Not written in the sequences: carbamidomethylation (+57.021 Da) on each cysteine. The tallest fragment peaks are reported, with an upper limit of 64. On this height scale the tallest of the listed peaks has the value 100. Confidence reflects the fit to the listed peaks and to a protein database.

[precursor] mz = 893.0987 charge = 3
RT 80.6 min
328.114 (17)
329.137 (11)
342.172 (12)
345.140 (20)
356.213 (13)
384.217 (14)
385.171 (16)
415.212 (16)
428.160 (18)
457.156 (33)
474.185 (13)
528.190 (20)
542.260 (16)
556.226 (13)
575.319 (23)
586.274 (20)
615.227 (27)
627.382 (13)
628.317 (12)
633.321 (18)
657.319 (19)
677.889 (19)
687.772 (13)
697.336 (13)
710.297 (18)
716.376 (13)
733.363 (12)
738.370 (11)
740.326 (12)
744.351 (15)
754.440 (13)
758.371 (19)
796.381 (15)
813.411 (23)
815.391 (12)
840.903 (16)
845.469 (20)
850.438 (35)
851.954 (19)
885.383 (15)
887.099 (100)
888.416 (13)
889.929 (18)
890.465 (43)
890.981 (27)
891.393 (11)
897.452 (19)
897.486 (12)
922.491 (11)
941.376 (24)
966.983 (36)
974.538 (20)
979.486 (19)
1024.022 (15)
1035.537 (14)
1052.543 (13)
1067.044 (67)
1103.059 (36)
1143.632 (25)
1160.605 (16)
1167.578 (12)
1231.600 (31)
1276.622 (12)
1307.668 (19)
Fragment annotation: prec-H2O+++ (887.099) | y18++ (1067.044) | y16++ (966.983) | b4-NH3 (457.156) | y21++ (1231.600) | b6-NH3 (615.227) | b5-NH3 (528.190) | y7 (845.469) | b3 (345.140) | y14++ (851.954) | y5 (633.321) | b3-NH3 (328.114) | y3 (415.212) | b4 (474.185)
Leading candidate: QSEEASIDDLM[Oxidation]ELVQQIVAFHMK
Match probability: 90%
Modifications: oxidation on M11 | Chemical formula: C115H185N29O40S2 | Calculated monoisotopic mass: 2676.2775 Da | Bond coverage: 9 of 22 | From protein: 26S proteasome non-ATPase regulatory subunit 2 homolog A (RPN1A, Q9SIV2) | Location: 170-192 | Measured neutral mass: 2676.274 Da | Residues the ladder does not order: Q1-S2, S6-I7, L10-Q16, I17-V18, A19-F20, H21-K23

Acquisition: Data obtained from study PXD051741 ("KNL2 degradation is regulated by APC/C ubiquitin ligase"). Sample origin: Arabidopsis thaliana. Sample details: extract: IgG bead affinity purification, in-gel tryptic digest. The enzyme used for digestion was trypsin. Instrument = maXis.